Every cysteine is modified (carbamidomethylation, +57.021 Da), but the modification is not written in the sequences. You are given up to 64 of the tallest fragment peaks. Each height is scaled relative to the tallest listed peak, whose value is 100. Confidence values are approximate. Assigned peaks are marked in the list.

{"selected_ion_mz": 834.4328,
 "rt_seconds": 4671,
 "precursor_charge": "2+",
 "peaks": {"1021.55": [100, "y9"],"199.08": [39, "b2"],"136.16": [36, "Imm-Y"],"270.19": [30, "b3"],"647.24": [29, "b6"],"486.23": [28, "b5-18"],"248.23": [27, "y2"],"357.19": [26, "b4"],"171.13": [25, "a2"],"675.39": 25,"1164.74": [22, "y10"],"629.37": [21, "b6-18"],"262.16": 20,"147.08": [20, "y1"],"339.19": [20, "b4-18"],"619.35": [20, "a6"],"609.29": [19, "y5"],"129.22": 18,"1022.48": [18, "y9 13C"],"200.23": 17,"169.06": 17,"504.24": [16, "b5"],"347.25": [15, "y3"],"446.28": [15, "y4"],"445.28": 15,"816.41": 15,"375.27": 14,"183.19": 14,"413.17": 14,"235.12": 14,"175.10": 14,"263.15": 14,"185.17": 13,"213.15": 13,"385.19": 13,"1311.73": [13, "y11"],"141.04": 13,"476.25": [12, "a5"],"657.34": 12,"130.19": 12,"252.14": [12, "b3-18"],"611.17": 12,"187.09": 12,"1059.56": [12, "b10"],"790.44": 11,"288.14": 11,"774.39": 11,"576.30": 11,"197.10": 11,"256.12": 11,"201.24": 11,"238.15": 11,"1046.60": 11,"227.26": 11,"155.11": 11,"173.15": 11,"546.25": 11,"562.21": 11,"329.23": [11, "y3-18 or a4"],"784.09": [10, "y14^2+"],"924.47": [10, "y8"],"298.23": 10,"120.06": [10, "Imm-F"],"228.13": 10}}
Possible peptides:
1. TPASFE[Methyl]PSIDYVVTK, probability 90%
Molecular formula: C77H118N16O25
Error: +3.4 ppm
Bonds covered: 12 of 14
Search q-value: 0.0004
Measured neutral mass: 1666.851 Da
Order taken from the database: S8-D10

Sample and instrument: Species sampled: Salmonella phage SPN3US. Experimental condition: material: cells; medium: M9CA medium with glucose. Enzymatic digestion was performed using trypsin. For these measurements the instrument was Orbitrap Fusion Lumos. Fragment m/z values are accurate only to about 0.5.